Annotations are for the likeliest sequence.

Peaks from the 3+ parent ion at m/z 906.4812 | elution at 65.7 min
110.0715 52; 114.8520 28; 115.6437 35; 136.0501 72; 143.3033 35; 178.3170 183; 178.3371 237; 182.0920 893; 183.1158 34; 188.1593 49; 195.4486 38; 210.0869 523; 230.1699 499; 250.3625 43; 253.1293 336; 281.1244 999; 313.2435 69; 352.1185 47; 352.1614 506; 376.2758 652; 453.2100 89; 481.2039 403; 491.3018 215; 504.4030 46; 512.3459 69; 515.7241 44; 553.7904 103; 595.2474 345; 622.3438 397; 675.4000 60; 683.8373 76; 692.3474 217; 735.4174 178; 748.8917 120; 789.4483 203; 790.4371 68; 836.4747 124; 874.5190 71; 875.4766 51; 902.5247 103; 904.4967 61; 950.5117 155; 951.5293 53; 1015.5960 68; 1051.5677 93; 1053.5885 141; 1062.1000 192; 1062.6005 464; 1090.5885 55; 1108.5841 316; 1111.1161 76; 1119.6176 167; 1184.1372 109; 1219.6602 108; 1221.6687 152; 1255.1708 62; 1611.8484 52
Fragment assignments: 376.2758 [y1] | 491.3018 [y2] | 622.3438 [y3] | 735.4174 [y4] | 836.4747 [y5] | 950.5117 [y6] | 1051.5677 [y7] | 1108.5841 [y8] | 1221.6687 [y9] | 1611.8484 [y12] | 553.7904 [b8²⁺] | 692.3474 [b10²⁺] | 748.8917 [b11²⁺] | 1090.5885 [y8-H2O] | 683.8373 [b10-NH3²⁺] | 110.0715 [immonium H] | 230.1699 [intact tag]
Assignment: [+229.1629]-HAAENPGK[+72.0211]YNILGTNTIMDK[+229.1629]
Chance of being right: 65%
Other possibilities: none close

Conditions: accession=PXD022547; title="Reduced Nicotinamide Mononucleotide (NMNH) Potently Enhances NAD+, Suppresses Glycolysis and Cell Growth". The specimen is from Homo sapiens. The sample: material: cultured cells. The proteins underwent trypsin digestion. Mass spectrometer Orbitrap Fusion Lumos, fragmentation HCD.